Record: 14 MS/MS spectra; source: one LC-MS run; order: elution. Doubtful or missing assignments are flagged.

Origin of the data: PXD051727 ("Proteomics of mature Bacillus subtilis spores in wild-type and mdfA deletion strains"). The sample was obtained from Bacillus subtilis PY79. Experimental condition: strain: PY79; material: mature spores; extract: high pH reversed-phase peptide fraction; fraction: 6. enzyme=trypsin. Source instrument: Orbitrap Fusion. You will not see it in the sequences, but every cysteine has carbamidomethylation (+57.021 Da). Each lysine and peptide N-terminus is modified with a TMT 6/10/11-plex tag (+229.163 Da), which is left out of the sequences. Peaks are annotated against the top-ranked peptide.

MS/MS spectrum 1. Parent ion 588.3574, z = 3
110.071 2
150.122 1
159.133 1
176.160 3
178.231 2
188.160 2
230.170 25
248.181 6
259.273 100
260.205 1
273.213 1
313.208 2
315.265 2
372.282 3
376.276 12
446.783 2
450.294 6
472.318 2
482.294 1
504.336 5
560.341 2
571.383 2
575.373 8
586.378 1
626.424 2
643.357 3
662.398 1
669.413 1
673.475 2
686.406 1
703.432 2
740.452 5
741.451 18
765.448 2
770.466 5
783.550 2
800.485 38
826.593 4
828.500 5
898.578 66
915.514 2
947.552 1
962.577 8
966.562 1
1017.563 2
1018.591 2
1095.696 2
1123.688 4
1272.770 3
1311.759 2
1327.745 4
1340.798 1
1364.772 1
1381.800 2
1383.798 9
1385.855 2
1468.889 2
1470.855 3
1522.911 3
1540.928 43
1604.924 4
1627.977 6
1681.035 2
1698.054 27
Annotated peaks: {"y1 +K": 376.276, "y2 +Q": 504.336, "y3 +A": 575.373, "y4 +Q": 703.432, "y5 +P": 800.485, "y6 +D": 915.514, "y7 +K": 1272.770, "y8 +L": 1385.855, "b4": 962.577, "y4-NH3": 686.406, "b3-CH4SO": 783.550, "b4-CH4SO": 898.578, "b6-CH4SO": 1123.688, "intact tag": 230.170}
Candidate: M[+15.9949]LKDPQAQK isolated at M+1
How sure: 0.99
Modifications: oxidation on M1
Elemental formula: C69[13C]12H139N16[15N]3O21S

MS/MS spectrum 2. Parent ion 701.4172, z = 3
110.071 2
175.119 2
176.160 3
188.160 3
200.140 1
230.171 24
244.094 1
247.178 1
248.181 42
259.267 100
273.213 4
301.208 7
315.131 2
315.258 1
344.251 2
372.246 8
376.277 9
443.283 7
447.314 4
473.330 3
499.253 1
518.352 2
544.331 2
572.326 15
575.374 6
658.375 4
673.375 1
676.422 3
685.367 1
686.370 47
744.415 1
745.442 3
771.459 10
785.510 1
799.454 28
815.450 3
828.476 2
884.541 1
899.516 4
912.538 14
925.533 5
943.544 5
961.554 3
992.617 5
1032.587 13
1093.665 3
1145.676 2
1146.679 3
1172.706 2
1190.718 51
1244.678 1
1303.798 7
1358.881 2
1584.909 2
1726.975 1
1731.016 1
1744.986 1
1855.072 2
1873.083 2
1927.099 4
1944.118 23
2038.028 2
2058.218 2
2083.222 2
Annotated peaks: {"y1 +K": 376.277, "y2 +A": 447.314, "y3 +A": 518.352, "y4 +G": 575.374, "y5 +T": 676.422, "y8 +PTS": 961.554, "b1 +A": 301.208, "y6-H2O": 745.442, "y8-H2O": 943.544, "a1": 273.213, "intact tag": 230.171}
Candidate: ARAAAENIIPTSTGAAK isolated at M+2
How sure: 0.85
Other possibilities: something unlisted (confidence 0.15)
Modifications: only the fixed ones
Elemental formula: C85[13C]8H160N24[15N]2O28

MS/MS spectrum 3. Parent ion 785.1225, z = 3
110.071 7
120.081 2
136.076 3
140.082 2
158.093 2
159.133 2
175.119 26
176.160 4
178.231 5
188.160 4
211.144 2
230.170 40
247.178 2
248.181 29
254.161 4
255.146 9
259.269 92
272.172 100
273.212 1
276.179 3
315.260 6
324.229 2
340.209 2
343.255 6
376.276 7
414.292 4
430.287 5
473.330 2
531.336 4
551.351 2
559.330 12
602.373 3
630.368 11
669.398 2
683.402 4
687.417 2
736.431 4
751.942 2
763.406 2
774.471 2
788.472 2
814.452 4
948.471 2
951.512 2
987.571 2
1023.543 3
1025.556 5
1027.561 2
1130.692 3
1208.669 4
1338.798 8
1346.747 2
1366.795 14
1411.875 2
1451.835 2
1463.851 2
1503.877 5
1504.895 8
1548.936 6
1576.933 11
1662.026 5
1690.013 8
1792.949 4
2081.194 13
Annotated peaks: {"y1 +R": 175.119, "y2 +P": 272.172, "b1 +L": 343.255, "b2 +S": 430.287, "b3 +E": 559.330, "b4 +A": 630.368, "b6 +PS": 814.452, "b7 +H": 951.512, "b9++ +GK": 683.402, "b11++ +PI": 788.472, "y1-NH3": 158.093, "y2-H2O": 254.161, "y2-NH3": 255.146, "a1": 315.260, "a3": 531.336, "a4": 602.373, "int PII": 324.229, "int PSHGK": 736.431, "immonium H": 110.071, "immonium Y": 136.076, "intact tag": 230.170}
Candidate: LSEAPSHGKPIILYDPR isolated at M+2
How sure: 0.99
Modifications: only the fixed ones
Elemental formula: C102[13C]8H177N25[15N]2O29

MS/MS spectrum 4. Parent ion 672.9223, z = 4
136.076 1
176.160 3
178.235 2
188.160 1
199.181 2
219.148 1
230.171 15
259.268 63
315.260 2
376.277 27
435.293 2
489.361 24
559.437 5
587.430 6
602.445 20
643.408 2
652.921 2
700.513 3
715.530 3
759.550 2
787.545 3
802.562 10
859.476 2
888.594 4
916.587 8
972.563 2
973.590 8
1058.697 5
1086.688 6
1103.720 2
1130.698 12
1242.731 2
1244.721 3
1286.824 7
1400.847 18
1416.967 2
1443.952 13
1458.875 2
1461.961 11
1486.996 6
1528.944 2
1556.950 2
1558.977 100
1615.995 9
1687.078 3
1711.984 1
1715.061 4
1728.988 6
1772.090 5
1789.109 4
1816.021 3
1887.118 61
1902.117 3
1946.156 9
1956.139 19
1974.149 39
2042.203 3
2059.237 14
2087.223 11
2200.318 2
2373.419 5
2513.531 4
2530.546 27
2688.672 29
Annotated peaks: {"y1 +K": 376.277, "y2 +I": 489.361, "y3 +L": 602.445, "y4 +I": 715.530, "y5 +S": 802.562, "y9": 1130.698, "y14": 1902.117, "b1 +K": 587.430, "b2 +L": 700.513, "b3 +S": 787.545, "b4 +E": 916.587, "b6 +GI": 1086.688, "b7 +K": 1443.952, "b8 +N[+0.9840]": 1558.977, "b9 +G": 1615.995, "b10 +V": 1715.061, "b11 +G": 1772.090, "b12 +N[+0.9840]": 1887.118, "b13 +S": 1974.149, "b14 +I": 2087.223, "b15 +L": 2200.318, "b13-H2O": 1956.139, "a1": 559.437, "a3": 759.550, "a4": 888.594, "a6": 1058.697, "a10": 1687.078, "a13": 1946.156, "a14": 2059.237, "p": 2688.672, "intact tag": 230.171}
Candidate: KLSEGIKN[+0.9840]GVGN[+0.9840]SILIK
How sure: 0.99
Modifications: deamidation on N8 and deamidation on N12
Elemental formula: C110[13C]16H218N24[15N]4O34
Precursor mass error: -0.3 ppm

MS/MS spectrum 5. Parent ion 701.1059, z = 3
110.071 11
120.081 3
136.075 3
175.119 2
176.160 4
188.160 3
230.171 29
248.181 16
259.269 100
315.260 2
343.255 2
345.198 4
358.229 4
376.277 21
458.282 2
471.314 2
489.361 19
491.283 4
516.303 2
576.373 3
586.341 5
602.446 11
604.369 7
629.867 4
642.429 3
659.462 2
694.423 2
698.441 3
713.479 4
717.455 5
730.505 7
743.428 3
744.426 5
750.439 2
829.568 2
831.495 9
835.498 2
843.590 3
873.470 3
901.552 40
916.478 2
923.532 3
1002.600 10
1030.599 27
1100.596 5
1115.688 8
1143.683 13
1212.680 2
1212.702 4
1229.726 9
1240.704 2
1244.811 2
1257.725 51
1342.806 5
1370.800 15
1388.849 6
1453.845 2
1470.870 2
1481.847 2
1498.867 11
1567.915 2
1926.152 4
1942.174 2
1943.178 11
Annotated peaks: {"y1 +K": 376.277, "y2 +L": 489.361, "y3 +I": 602.446, "y4 +Q": 730.505, "y5 +L": 843.590, "b1 +Q": 358.229, "b4 +KAD": 901.552, "b5 +E": 1030.599, "b6 +L": 1143.683, "b7 +N": 1257.725, "b8 +L": 1370.800, "b9 +Q": 1498.867, "y4-NH3": 713.479, "b7-NH3": 1240.704, "b9-NH3": 1481.847, "a5": 1002.600, "a6": 1115.688, "a7": 1229.726, "a8": 1342.806, "a9": 1470.870, "intact tag": 230.171}
Candidate: QKADELNLQILK isolated at M+1
How sure: 0.99
Modifications: only the fixed ones
Elemental formula: C86[13C]12H169N20[15N]3O26

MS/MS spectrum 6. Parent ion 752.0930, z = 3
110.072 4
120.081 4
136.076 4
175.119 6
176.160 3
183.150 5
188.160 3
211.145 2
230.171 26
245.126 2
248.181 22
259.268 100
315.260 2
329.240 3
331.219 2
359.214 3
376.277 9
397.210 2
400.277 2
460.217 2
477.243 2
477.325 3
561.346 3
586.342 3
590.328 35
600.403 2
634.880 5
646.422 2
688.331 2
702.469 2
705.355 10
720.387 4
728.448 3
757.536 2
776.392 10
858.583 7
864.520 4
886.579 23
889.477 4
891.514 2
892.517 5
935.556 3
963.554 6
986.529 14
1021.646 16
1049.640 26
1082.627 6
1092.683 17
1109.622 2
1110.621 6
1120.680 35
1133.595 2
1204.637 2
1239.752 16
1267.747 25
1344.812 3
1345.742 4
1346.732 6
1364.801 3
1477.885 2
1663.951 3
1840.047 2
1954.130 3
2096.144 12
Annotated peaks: {"y1 +R": 175.119, "y4 +NTS": 477.243, "y5 +I": 590.328, "y6 +N[+0.9840]": 705.355, "y7 +A": 776.392, "y8 +I": 889.477, "y9 +P": 986.529, "y10 +F": 1133.595, "y11 +A": 1204.637, "b2 +GL": 400.277, "b3 +K": 757.536, "b4 +E": 886.579, "b5 +Y": 1049.640, "b6 +A": 1120.680, "b7 +F": 1267.747, "b8 +P": 1364.801, "b9 +I": 1477.885, "b11 +AN[+0.9840]": 1663.951, "y2-NH3": 245.126, "y4-NH3": 460.217, "y6-NH3": 688.331, "a4": 858.583, "a5": 1021.646, "a6": 1092.683, "a7": 1239.752, "int PIAN[+0.9840]": 397.210, "immonium F": 120.081, "immonium Y": 136.076, "intact tag": 230.171}
Candidate: GLKEYAFPIAN[+0.9840]INTSR isolated at M+1
How sure: 0.90
Modifications: deamidation on N11
Elemental formula: C97[13C]8H167N23[15N]2O29

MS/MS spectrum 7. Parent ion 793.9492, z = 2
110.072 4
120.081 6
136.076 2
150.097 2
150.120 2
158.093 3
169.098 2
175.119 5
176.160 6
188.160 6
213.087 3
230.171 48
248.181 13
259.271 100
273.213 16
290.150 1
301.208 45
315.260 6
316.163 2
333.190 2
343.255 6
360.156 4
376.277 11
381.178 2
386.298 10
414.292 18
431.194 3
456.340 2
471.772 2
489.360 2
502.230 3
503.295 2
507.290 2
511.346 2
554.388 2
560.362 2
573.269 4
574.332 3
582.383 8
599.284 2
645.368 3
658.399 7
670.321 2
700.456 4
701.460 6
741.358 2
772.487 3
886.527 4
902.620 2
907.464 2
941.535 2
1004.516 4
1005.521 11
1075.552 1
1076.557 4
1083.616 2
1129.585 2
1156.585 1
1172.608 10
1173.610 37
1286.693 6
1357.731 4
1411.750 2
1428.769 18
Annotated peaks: {"y1 +R": 175.119, "y3 +TG": 333.190, "y5 +AV": 503.295, "y6 +A": 574.332, "y7 +A": 645.368, "y9 +DF": 907.464, "y10 +P": 1004.516, "y11 +A": 1075.552, "y12 +P": 1172.608, "b1 +A": 301.208, "b2 +L": 414.292, "b3 +P": 511.346, "b4 +A": 582.383, "b7 +PDF": 941.535, "b9 +AA": 1083.616, "y1-NH3": 158.093, "y3-NH3": 316.163, "a1": 273.213, "a2": 386.298, "a4": 554.388, "int FAA": 290.150, "int PDF": 360.156, "int PAPD": 381.178, "int APDF": 431.194, "int PDFAA": 502.230, "int PDFAAA": 573.269, "int PAPDFA": 599.284, "immonium F": 120.081, "intact tag": 230.171, "y10 isotope": 1005.521, "y11 isotope": 1076.557, "y12 isotope": 1173.610}
Candidate: ALPAPDFAAAVTGR isolated at M+1
How sure: 0.99
Modifications: only the fixed ones
Elemental formula: C69[13C]4H117N18[15N]O20

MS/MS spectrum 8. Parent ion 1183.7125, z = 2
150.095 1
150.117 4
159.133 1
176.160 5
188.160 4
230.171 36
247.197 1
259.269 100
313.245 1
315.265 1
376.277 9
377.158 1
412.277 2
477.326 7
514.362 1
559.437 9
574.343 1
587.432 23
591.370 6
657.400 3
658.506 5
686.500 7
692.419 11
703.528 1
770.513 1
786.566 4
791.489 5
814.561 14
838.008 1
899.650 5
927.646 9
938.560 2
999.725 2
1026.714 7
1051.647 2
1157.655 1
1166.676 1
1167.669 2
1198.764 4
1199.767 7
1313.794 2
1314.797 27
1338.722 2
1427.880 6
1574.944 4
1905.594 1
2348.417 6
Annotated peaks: {"y1 +K": 376.277, "y2 +T": 477.326, "y3 +N": 591.370, "y4 +T": 692.419, "y5 +V": 791.489, "y6 +F": 938.560, "y7 +L": 1051.647, "y8 +D": 1166.676, "y10 +GD": 1338.722, "b1 +K": 587.432, "b2 +V": 686.500, "b3 +Q": 814.561, "b4 +L": 927.646, "b5 +V": 1026.714, "b7 +GD": 1198.764, "b8 +D": 1313.794, "b8++": 657.400, "y3-NH3": 574.343, "a1": 559.437, "a2": 658.506, "a3": 786.566, "a4": 899.650, "intact tag": 230.171, "y8 isotope": 1167.669, "b7 isotope": 1199.767, "b8 isotope": 1314.797}
Candidate: KVQLVGDDLFVTNTK isolated at M+2
How sure: 0.99
Modifications: only the fixed ones
Elemental formula: C99[13C]12H185N22[15N]3O30

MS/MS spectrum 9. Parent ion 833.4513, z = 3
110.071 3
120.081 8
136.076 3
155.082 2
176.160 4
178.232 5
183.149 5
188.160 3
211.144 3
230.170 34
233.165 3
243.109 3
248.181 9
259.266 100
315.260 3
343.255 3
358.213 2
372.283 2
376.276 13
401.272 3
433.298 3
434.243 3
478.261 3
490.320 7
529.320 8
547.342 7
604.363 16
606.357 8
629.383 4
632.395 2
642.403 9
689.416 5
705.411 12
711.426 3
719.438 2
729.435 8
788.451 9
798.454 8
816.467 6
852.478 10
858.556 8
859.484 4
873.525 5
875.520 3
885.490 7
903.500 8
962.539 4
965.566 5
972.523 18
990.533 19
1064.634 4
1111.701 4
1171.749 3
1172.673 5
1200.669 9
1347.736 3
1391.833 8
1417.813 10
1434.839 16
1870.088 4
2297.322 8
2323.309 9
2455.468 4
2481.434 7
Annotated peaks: {"y1 +K": 376.276, "y2 +G": 433.298, "y3 +G": 490.320, "y4 +G": 547.342, "y5 +G": 604.363, "y6 +T": 705.411, "b1 +I": 343.255, "b3 +GE": 529.320, "b4 +L": 642.403, "b5 +S": 729.435, "b6 +S": 816.467, "b7 +S": 903.500, "b8 +S": 990.533, "b10 +PI": 1200.669, "b11 +F": 1347.736, "y7-CH4SO": 788.451, "y8-CH4SO": 859.484, "b5-H2O": 711.426, "b6-H2O": 798.454, "b7-H2O": 885.490, "b8-H2O": 972.523, "a1": 315.260, "a2": 372.283, "a8": 962.539, "a10": 1172.673, "int PIF": 358.213, "immonium F": 120.081, "intact tag": 230.170}
Candidate: IGELSSSSPIFINAM[+15.9949]TGGGGK isolated at M+1
How sure: 0.98
Modifications: oxidation on M15
Elemental formula: C103[13C]8H183N25[15N]2O35S

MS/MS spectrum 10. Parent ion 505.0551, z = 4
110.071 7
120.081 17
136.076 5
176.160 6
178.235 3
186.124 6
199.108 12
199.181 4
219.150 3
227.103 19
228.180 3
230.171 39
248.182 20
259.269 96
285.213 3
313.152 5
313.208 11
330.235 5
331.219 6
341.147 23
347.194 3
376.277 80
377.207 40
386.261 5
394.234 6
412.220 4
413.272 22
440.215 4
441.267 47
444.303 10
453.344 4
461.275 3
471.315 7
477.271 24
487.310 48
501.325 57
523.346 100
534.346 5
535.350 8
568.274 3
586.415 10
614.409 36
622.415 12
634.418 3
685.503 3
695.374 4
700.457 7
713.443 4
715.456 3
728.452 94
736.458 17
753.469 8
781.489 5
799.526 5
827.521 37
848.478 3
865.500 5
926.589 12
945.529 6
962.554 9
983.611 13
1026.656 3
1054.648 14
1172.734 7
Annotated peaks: {"y1 +K": 376.277, "y2 +F": 523.346, "y3 +V": 622.415, "y4 +N": 736.458, "y5 +E": 865.500, "y6 +P": 962.554, "b1 +T": 331.219, "b2 +L": 444.303, "b3 +G": 501.325, "b4 +I": 614.409, "b5 +N": 728.452, "b6 +V": 827.521, "b7 +V": 926.589, "b8 +G": 983.611, "b9 +A": 1054.648, "y5-NH3": 848.478, "y6-NH3": 945.529, "a4": 586.415, "a5": 700.457, "a6": 799.526, "a9": 1026.656, "int PE-CO": 199.108, "int PE": 227.103, "int PEN": 341.147, "int PENV": 440.215, "immonium F": 120.081, "intact tag": 230.171}
Candidate: TLGINVVGAPENVFK isolated at M+1
How sure: 0.99
Modifications: only the fixed ones
Elemental formula: C87[13C]8H156N20[15N]2O25

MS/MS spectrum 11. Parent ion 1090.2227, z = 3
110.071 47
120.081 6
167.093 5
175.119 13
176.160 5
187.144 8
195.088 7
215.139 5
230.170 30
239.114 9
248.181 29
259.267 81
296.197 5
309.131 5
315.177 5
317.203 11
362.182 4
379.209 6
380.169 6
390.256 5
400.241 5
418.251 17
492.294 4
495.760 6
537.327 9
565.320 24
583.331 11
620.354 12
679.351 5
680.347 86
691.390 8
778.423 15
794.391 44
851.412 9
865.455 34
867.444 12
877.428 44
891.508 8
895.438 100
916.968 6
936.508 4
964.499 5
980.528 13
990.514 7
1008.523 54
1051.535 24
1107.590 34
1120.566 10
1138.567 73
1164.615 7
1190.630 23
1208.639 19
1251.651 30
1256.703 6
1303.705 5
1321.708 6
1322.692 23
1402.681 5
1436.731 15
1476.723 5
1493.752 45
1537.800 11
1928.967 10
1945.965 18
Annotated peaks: {"y1 +R": 175.119, "y3 +GF": 379.209, "y4 +L": 492.294, "y6 +GA": 620.354, "y7 +A": 691.390, "y8 +S": 778.423, "y9 +S": 865.455, "y10 +W": 1051.535, "y11 +S": 1138.567, "y12 +I": 1251.651, "y13 +A": 1322.692, "y14 +N": 1436.731, "y15 +G": 1493.752, "y28++": 1476.723, "b1 +S": 317.203, "b2 +T": 418.251, "b3 +F": 565.320, "b4 +N[+0.9840]": 680.347, "b5 +N": 794.391, "b6 +T": 895.438, "b7 +I": 1008.523, "b8 +V": 1107.590, "b9 +T": 1208.639, "b12 +ITD": 1537.800, "b15++ +THG": 916.968, "y3-NH3": 362.182, "y11-H2O": 1120.566, "b2-H2O": 400.241, "b6-H2O": 877.428, "b7-H2O": 990.514, "b9-H2O": 1190.630, "b10-H2O": 1303.705, "b16-H2O": 1928.967, "a2": 390.256, "a3": 537.327, "a6": 867.444, "a7": 980.528, "int HG-CO": 167.093, "int TI-CO": 187.144, "int HG": 195.088, "int TI": 215.139, "int TH": 239.114, "int HGN": 309.131, "int HGNA": 380.169, "immonium H": 110.071, "immonium F": 120.081, "intact tag": 230.170}
Candidate: STFN[+0.9840]NTIVTITDTHGNAISWSSAGALGFR
How sure: 0.95
Modifications: deamidation on N4
Elemental formula: C141[13C]4H223N38[15N]O47
Precursor mass error: +3.0 ppm

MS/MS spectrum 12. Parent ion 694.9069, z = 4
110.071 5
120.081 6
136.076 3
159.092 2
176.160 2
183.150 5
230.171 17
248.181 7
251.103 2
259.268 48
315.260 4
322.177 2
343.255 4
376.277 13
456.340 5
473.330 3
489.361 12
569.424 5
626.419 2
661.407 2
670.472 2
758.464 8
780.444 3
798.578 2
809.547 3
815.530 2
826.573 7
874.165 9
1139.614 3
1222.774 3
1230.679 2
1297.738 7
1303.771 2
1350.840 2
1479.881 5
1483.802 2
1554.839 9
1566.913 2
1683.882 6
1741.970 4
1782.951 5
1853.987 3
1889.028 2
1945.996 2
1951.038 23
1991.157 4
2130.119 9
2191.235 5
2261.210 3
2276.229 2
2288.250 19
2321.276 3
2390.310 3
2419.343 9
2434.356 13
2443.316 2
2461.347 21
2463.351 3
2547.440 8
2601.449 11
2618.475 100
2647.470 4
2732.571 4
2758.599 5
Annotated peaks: {"y1 +K": 376.277, "y2 +L": 489.361, "y5 +PGD[+21.9819]": 780.444, "y10": 1297.738, "y12 +GE": 1483.802, "y13 +A": 1554.839, "y14 +E": 1683.882, "y15 +V": 1782.951, "y16 +A": 1853.987, "y17 +P": 1951.038, "y20 +LTR": 2321.276, "y21 +I": 2434.356, "b1 +I": 343.255, "b2 +I": 456.340, "b3 +L": 569.424, "b4 +T": 670.472, "b5 +R": 826.573, "b9": 1222.774, "b11 +AG": 1350.840, "b12 +E": 1479.881, "b13 +S": 1566.913, "b20": 2288.250, "b5-NH3": 809.547, "a1": 315.260, "a5": 798.578, "immonium F": 120.081, "intact tag": 230.171}
Candidate: IILTRPAVEAGESLGFLPGDLK with a sodium ion in place of a proton (+21.982 Da) (unlocalised)
How sure: 0.90

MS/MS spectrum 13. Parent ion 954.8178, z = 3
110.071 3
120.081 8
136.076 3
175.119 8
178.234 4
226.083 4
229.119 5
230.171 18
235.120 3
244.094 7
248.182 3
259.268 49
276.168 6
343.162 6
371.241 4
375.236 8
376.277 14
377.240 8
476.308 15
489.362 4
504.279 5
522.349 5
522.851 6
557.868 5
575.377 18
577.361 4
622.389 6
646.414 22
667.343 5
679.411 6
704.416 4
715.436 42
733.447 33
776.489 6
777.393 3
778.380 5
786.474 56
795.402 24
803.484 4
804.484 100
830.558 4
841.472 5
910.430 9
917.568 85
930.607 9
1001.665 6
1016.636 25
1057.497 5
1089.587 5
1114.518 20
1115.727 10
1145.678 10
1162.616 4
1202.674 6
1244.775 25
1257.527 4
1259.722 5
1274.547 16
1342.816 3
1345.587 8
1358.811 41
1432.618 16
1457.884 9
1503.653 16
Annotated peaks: {"y1 +R": 175.119, "y2 +T": 276.168, "y3 +V": 375.236, "y4 +E": 504.279, "y5 +Y": 667.343, "y6 +Q": 795.402, "y7 +D": 910.430, "y8 +F": 1057.497, "y9 +G": 1114.518, "y10 +C": 1274.547, "y11 +A": 1345.587, "y12 +S": 1432.618, "y13 +A": 1503.653, "b1 +F": 377.240, "b2 +V": 476.308, "b3 +V": 575.377, "b4 +A": 646.414, "b5 +S": 733.447, "b6 +A": 804.484, "b7 +L": 917.568, "b8 +V": 1016.636, "b9 +E": 1145.678, "b10 +N": 1259.722, "y6-H2O": 777.393, "y6-NH3": 778.380, "y10-NH3": 1257.527, "b5-H2O": 715.436, "b6-H2O": 786.474, "a6": 776.489, "int EN-H2O": 226.083, "int VE": 229.119, "int EN": 244.094, "int VEN": 343.162, "immonium F": 120.081, "immonium Y": 136.076, "intact tag": 230.171}
Candidate: FVVASALVENVASACGFDQYEVTR isolated at M+1
How sure: 0.99
Modifications: only the fixed ones
Elemental formula: C124[13C]4H198N31[15N]O40S

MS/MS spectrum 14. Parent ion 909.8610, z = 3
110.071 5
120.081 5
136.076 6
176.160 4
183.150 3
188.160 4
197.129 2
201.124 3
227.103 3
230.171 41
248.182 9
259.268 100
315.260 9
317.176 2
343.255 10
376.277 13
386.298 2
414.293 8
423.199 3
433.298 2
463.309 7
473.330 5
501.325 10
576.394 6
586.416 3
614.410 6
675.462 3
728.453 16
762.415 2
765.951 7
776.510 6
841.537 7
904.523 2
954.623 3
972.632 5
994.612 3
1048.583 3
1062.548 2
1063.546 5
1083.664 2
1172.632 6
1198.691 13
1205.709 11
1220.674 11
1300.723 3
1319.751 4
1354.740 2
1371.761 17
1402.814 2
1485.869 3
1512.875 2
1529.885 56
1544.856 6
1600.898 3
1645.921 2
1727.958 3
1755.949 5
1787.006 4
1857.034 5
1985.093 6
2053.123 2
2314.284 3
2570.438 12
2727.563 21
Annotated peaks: -
Candidate: no reliable match